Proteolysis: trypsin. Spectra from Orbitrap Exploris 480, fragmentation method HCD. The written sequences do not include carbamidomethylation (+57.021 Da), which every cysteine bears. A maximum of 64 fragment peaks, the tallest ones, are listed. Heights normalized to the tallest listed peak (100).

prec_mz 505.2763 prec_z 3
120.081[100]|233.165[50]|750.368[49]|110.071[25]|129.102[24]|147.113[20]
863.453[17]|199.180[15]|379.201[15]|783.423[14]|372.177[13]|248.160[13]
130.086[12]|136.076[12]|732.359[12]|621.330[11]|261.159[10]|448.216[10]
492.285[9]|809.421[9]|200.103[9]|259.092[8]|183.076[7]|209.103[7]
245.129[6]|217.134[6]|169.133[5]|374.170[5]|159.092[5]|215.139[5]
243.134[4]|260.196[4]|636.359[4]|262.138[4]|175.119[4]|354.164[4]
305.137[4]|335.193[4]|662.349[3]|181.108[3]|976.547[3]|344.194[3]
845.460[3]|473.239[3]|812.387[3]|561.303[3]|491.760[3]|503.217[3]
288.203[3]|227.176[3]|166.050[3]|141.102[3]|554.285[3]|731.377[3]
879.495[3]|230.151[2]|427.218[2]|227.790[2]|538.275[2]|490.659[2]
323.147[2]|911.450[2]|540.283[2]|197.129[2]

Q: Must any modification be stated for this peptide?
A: Nope.

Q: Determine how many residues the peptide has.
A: It contains 13 residues.

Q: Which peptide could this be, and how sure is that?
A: HANSKPFEVPFLK
Reliability: 0.99

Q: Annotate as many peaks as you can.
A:
mz,ion
120.081,imm F
110.071,imm H
129.102,y1-H2O+
147.113,y1+
130.086,y1-NH3+
209.103,b2+
374.170,internal-PFE
260.196,y2+
305.137,b3-H2O+
181.108,a2+
976.547,y8+
344.194,internal-VPF
473.239,internal-PFEV
554.285,b10++
879.495,y7+
538.275,b5+
323.147,b3+
911.450,b8+
Likely interfering peptide: AQFTIWDK (2+), giving b2+ 200.103, y2+ 262.138, b4+ 448.216, b5+ 561.303, y5+ 662.349, y6+ 809.421